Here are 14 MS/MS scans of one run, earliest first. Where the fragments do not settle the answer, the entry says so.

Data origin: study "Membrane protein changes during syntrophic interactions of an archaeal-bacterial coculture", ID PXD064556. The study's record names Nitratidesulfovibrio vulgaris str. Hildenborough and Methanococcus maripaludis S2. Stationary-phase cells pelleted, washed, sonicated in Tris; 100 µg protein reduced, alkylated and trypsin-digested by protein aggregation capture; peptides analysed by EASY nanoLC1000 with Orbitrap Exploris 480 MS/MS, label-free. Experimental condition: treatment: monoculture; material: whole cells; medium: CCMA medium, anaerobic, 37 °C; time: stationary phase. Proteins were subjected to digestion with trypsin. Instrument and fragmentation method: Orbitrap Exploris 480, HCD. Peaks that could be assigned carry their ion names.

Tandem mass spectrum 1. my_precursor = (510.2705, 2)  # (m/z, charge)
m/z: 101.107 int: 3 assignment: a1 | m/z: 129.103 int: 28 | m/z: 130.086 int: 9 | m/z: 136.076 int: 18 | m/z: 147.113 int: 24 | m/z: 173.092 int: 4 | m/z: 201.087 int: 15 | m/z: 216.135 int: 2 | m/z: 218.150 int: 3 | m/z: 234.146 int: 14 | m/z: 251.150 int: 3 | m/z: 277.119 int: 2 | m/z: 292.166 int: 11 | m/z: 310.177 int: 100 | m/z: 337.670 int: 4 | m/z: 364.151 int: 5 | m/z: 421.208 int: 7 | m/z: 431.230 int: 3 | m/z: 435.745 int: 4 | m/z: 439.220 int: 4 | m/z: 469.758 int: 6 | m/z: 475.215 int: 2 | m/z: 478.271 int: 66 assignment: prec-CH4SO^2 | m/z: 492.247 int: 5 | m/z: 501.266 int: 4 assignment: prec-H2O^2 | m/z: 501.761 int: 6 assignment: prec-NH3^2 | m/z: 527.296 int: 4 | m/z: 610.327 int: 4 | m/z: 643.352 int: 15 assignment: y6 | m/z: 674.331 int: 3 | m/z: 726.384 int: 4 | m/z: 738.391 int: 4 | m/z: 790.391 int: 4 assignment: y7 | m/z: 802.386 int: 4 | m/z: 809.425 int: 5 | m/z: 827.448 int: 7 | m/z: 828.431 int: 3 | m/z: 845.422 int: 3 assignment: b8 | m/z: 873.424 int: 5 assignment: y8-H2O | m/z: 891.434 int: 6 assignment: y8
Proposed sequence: KTM(+15.99)PSNVAR (confidence 0.85); alternatively RLQEM(+15.99)QAK (confidence 0.05)
The fragments do not clearly separate these candidates.
Molecular formula: C41H74N14O14S
Error: +3.4 ppm
Backbone bonds with an ion: 4 of 8
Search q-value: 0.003
Taxon: Methanococcus maripaludis

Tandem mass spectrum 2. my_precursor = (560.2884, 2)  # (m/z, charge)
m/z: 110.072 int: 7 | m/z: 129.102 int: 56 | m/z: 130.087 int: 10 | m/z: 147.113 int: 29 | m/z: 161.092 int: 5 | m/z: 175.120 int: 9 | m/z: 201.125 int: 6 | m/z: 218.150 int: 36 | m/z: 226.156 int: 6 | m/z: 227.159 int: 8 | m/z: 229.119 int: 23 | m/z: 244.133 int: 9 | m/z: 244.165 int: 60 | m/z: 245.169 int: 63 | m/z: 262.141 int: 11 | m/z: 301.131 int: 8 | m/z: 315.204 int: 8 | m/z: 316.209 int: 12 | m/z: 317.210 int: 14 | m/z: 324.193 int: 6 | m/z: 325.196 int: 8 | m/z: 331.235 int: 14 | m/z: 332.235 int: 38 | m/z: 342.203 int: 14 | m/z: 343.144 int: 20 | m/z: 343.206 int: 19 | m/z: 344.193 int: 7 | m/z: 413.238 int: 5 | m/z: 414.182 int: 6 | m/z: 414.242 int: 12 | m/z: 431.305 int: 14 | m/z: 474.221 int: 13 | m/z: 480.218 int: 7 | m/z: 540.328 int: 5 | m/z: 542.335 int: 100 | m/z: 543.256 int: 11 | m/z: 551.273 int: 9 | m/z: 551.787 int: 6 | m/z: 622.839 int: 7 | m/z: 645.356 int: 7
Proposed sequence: no confident match

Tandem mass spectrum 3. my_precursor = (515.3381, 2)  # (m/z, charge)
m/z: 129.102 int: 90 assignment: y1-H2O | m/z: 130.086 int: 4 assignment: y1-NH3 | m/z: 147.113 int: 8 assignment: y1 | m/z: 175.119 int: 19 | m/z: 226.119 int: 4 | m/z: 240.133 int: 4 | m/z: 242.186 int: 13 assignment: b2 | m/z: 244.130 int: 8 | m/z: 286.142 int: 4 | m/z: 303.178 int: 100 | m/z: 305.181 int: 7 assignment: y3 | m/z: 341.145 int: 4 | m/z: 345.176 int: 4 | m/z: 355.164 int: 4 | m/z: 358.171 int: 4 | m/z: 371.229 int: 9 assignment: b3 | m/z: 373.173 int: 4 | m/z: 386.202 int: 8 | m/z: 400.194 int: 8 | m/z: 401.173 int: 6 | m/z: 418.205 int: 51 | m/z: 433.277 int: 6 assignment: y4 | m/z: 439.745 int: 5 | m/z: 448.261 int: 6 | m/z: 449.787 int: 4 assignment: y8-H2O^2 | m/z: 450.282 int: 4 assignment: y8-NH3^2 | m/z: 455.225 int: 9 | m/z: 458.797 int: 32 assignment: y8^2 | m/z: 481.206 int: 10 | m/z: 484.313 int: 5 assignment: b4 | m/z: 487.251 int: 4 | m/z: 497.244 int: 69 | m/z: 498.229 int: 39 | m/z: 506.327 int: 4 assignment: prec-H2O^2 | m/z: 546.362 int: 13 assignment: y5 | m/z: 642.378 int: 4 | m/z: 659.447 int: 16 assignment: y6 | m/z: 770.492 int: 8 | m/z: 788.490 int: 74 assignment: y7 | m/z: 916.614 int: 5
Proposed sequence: LKEILKGTK (confidence 0.98)
Molecular formula: C47H88N12O13
Error: +2.2 ppm
Backbone bonds with an ion: 7 of 8
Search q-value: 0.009
Taxon: Methanococcus maripaludis

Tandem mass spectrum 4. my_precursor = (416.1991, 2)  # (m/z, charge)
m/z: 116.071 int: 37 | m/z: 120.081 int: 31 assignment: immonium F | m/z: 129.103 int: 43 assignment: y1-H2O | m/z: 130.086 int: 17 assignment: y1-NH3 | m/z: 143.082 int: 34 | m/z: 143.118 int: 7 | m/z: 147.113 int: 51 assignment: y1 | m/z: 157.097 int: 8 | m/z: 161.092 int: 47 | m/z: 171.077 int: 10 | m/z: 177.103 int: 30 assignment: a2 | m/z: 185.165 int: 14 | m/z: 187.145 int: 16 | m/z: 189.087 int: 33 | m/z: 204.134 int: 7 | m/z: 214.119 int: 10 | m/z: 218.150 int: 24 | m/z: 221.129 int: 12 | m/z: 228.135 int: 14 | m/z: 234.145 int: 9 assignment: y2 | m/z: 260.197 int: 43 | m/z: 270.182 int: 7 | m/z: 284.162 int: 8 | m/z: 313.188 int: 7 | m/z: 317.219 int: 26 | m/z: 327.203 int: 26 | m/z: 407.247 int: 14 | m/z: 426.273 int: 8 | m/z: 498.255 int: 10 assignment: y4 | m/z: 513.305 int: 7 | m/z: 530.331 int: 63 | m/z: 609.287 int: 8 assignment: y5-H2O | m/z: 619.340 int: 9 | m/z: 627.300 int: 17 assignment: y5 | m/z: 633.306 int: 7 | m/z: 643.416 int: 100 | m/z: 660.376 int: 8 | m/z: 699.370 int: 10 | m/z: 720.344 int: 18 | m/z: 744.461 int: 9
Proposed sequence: GFETYSK (confidence 0.80); alternatively another sequence or form (confidence 0.20)

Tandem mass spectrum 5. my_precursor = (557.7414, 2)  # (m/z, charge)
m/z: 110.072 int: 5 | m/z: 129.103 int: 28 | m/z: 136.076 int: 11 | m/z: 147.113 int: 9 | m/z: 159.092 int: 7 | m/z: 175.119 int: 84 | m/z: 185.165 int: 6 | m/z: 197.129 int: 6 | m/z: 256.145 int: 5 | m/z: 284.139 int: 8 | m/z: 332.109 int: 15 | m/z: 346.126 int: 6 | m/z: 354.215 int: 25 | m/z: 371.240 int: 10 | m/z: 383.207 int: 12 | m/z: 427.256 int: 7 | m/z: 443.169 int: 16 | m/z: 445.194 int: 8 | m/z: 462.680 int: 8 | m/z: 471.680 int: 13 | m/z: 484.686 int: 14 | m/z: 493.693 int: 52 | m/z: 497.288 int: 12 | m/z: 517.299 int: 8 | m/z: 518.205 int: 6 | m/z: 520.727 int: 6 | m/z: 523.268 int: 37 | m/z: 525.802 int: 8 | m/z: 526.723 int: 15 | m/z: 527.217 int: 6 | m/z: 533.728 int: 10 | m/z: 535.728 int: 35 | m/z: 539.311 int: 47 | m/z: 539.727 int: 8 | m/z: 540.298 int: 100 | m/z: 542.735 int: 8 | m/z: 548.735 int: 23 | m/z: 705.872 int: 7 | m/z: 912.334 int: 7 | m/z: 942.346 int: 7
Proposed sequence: no reliable match

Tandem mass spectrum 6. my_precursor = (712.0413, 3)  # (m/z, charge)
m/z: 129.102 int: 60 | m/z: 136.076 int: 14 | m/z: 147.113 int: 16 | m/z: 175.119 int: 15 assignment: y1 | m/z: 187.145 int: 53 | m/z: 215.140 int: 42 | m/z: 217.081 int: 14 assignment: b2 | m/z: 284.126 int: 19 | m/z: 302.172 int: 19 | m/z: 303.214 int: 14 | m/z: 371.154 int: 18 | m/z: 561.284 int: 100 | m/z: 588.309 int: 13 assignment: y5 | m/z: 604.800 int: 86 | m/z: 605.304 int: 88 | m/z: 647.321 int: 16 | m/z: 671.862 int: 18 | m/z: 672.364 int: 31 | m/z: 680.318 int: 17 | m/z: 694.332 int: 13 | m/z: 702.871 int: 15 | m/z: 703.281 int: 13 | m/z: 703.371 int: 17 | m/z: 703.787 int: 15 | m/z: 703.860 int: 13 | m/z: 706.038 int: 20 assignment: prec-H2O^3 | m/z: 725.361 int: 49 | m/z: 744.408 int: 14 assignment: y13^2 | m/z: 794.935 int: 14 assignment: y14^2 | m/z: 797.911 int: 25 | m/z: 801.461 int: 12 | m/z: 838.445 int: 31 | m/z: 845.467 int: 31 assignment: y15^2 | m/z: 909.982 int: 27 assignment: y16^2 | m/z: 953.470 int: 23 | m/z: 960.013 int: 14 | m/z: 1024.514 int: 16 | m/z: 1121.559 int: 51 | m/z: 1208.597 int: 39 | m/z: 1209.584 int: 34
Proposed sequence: ESVETTSEKINSIKVNAER (confidence 0.90)
Molecular formula: C88H152N26O35
Error: +5.0 ppm
Backbone bonds with an ion: 7 of 18
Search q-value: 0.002
Taxon: Methanococcus maripaludis
Probable co-eluting peptide: TLSPADIGYSDRK (2+, m/z 711.87): y1 147.113, b2 215.140, b3 302.172, y2 303.214, y6 725.361, y7 838.445, y8 953.470, y10 1121.559

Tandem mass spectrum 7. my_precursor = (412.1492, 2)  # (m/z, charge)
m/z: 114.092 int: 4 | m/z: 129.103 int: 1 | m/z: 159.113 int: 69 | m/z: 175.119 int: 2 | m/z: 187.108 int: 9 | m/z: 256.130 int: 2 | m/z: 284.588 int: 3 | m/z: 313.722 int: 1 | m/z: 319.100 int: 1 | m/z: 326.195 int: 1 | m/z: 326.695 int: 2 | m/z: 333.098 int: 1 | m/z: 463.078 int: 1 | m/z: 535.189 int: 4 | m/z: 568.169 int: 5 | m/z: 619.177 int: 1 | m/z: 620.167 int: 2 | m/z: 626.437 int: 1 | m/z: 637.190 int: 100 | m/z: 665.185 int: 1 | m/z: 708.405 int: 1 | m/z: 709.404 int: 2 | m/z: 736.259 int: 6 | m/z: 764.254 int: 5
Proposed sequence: unidentified

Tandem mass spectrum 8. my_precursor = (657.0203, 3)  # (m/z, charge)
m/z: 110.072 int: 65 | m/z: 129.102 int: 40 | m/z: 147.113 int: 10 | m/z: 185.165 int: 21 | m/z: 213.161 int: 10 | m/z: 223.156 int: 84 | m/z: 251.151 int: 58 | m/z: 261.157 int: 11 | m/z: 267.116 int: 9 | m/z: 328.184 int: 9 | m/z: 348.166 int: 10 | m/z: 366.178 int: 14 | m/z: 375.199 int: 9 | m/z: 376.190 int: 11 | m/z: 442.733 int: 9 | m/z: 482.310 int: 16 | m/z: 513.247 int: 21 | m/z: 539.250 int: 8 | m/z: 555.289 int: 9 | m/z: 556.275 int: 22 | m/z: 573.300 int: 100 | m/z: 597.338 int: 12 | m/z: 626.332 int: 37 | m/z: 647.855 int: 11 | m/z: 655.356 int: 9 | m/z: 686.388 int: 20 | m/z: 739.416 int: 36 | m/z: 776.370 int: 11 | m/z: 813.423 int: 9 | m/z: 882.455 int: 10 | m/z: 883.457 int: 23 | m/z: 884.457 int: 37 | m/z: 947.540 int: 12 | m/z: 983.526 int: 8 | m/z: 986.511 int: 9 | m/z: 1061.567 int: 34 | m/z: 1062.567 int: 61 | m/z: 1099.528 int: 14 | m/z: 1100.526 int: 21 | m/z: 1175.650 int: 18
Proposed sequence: no reliable match

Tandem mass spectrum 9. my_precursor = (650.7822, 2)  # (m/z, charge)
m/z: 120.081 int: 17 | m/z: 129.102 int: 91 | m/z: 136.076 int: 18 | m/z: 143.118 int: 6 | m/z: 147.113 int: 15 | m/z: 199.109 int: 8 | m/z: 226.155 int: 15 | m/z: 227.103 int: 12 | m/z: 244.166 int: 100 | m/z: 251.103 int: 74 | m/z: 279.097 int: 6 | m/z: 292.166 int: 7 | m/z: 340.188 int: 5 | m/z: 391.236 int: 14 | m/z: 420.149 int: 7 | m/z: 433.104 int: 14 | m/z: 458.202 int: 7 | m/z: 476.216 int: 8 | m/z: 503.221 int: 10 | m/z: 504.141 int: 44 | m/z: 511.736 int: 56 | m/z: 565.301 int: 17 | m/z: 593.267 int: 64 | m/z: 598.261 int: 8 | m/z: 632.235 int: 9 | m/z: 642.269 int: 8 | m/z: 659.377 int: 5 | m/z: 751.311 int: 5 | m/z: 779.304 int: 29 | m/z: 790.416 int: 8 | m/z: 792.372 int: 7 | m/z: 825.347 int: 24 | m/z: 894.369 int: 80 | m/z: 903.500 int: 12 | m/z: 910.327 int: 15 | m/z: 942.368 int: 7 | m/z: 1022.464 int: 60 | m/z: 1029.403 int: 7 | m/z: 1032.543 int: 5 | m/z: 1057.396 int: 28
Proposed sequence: not identified

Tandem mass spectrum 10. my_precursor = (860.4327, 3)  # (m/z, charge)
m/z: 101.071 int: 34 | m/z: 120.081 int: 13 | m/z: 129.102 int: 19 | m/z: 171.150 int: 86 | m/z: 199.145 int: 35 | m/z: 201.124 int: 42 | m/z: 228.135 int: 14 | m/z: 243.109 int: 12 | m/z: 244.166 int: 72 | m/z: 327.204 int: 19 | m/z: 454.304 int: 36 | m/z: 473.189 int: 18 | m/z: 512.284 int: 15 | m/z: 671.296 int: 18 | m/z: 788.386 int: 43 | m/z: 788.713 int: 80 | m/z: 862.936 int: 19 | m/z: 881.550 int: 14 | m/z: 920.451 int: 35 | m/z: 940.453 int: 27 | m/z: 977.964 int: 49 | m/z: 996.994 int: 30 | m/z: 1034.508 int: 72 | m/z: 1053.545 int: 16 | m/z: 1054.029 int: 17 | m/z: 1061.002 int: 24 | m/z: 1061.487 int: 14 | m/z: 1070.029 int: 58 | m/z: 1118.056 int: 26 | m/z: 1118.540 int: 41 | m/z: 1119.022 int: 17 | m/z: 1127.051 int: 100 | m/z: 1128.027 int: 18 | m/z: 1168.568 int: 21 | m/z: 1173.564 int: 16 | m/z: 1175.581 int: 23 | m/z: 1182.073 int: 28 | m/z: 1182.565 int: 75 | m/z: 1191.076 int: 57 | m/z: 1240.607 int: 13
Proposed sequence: unknown

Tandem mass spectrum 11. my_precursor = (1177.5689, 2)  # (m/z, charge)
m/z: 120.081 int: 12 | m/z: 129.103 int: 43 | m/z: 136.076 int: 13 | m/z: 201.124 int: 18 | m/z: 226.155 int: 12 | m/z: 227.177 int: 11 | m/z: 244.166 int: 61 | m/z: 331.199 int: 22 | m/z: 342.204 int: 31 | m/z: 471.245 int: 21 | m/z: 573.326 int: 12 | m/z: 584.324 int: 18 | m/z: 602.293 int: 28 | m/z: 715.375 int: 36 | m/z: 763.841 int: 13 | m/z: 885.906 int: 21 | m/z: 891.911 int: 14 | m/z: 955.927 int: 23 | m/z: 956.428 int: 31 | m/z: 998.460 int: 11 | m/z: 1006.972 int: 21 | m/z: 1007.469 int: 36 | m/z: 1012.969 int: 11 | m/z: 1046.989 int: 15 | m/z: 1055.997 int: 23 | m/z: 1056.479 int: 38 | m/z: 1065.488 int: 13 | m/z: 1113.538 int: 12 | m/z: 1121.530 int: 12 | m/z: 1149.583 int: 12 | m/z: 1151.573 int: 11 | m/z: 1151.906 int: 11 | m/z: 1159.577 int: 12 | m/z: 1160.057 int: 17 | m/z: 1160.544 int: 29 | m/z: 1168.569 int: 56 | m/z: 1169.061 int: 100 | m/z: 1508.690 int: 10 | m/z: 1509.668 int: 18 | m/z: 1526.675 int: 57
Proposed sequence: none found

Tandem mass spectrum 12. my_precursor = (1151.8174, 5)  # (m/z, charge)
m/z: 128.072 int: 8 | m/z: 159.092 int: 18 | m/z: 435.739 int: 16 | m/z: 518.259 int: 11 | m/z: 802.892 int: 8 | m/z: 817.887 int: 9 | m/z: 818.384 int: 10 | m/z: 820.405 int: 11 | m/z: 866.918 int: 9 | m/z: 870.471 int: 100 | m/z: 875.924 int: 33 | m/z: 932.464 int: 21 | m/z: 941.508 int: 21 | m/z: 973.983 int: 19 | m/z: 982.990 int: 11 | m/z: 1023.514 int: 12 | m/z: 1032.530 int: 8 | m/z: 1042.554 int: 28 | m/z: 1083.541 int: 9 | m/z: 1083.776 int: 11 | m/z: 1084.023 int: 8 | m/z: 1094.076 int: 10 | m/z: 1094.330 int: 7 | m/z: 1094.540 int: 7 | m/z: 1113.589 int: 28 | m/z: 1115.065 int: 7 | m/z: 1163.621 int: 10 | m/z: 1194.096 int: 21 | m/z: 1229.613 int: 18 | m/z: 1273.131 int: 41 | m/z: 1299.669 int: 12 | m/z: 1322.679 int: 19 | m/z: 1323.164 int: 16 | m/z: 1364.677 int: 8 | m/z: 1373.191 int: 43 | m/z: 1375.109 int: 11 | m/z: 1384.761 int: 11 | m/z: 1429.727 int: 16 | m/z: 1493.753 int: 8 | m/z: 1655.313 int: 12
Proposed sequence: unknown

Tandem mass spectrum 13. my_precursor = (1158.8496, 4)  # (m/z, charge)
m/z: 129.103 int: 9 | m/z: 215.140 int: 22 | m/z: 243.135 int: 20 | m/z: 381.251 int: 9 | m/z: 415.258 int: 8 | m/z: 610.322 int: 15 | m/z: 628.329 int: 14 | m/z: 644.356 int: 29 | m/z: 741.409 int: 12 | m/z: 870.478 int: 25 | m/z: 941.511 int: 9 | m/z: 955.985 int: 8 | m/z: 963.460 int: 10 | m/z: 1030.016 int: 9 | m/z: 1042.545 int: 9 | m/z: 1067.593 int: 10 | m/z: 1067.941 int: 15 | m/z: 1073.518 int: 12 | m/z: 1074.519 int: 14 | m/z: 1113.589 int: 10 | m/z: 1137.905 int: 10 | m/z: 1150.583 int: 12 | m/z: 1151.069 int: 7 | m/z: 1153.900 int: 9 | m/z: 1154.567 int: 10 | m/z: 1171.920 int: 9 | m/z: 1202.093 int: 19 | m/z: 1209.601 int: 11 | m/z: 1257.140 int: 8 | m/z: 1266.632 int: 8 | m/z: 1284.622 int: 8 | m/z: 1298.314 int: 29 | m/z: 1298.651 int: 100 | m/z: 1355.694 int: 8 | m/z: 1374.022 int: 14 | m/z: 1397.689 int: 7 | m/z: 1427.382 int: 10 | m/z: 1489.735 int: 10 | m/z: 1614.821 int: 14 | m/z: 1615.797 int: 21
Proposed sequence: no reliable match

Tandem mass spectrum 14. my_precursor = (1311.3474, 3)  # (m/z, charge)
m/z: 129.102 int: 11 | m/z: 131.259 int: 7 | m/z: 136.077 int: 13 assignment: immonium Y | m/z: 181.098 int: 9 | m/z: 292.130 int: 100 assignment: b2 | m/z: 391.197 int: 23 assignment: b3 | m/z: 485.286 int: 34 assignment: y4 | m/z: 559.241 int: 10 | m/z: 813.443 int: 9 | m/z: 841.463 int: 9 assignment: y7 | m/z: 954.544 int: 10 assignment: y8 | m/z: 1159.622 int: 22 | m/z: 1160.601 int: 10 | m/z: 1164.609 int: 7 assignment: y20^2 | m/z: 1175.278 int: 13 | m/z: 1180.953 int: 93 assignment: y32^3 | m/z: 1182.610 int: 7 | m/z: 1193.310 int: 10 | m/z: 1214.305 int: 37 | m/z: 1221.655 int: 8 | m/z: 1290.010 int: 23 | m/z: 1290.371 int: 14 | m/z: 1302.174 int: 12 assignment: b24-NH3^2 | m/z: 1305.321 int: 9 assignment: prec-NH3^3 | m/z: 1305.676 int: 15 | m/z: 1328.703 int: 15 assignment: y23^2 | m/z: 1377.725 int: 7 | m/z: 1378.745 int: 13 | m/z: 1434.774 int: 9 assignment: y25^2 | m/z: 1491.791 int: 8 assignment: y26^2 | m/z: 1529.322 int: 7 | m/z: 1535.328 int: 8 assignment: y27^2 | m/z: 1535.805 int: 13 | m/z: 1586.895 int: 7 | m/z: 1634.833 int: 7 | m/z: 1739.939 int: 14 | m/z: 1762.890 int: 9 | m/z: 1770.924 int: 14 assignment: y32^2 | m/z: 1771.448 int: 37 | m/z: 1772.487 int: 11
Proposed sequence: YQVPGGM(+15.99)LSNLVSQLKEQGALDKFEEVLNEIPNVR isolated at M+1 (confidence 0.80); alternatively YQVPGGM(+15.99)LSNLVSQLKEQGALDKFEEVLDEIPNVR (confidence 0.10)
The fragments do not clearly separate these candidates.